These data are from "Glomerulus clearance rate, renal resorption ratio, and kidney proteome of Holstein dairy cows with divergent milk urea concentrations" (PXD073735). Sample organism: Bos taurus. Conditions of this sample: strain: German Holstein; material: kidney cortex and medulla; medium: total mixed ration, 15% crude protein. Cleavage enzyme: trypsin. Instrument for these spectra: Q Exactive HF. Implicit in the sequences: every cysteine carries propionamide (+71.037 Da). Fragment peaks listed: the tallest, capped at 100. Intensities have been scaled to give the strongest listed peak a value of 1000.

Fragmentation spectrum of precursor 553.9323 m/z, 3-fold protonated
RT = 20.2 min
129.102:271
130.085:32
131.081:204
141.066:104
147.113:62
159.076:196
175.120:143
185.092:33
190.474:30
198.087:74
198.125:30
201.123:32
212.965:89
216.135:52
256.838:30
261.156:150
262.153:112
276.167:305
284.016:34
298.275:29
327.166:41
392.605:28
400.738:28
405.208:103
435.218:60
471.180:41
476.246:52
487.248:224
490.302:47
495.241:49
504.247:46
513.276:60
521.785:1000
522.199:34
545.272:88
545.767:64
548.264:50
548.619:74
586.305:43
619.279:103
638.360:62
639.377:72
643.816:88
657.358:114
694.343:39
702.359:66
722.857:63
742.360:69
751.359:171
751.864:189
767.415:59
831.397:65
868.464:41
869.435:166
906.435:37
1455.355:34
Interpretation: GTGGTDSSKPN[Deamidated]GLPENK
Confidence: 0.95
Close rivals: -
PTMs: deamidation on N11
Formula: C67H110N20O29
Monoisotopic mass: 1658.7748 Da
Mass error: +0.2 ppm
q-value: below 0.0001
Protein match: Sad1 and UNC84 domain containing 2 (SUN2, F6PTU3)
Taxon: Bos taurus
Neutral mass: 1658.775 Da
Peaks accounted for: 129.102 = y1-H2O; 487.248 = y4; 131.081 = y2++; 159.076 = b2; 751.864 = y15++ 13C; 751.359 = y15++; 869.435 = y8; 261.156 = y2; 657.358 = y6; 141.066 = b2-H2O; 643.816 = y12++; 198.087 = b3-H2O; 742.360 = y15-H2O++; 722.857 = y14++; 147.113 = y1; 435.218 = y8++; 548.264 = precursor-NH3+++; 586.305 = y11++; 471.180 = b6-H2O; 694.343 = y13++; 130.085 = y1-NH3